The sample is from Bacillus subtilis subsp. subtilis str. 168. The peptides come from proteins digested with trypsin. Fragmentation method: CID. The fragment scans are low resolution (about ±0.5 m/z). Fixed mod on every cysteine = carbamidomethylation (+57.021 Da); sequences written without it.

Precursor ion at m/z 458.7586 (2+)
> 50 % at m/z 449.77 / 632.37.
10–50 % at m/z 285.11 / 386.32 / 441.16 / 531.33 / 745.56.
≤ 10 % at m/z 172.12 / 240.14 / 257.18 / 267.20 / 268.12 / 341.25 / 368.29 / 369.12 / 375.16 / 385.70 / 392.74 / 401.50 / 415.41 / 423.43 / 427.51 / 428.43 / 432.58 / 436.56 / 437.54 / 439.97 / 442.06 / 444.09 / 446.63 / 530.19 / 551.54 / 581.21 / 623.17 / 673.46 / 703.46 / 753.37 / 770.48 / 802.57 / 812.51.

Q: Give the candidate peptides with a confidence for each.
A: NGLTGVVEK (99%)

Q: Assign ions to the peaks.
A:
m/z 375.16: y3
m/z 531.33: y5
m/z 632.37: y6
m/z 745.56: y7
m/z 802.57: y8
m/z 172.12: b2
m/z 285.11: b3
m/z 386.32: b4
m/z 770.48: b8
m/z 267.20: b3-H2O
m/z 268.12: b3-NH3
m/z 368.29: b4-H2O
m/z 369.12: b4-NH3
m/z 753.37: b8-NH3
m/z 449.77: prec-H2O²⁺

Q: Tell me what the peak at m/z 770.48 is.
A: At m/z 770.48 the ion is b8, which denotes the first 8 residues (NGLTGVVE), charge 1+.

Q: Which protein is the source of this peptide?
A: Uncharacterized protein YkvS (ykvS, O31684), residues 14 to 22.

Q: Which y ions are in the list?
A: y3, y5, y6, y7 and y8.

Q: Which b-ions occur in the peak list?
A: b2, b3, b4 and b8.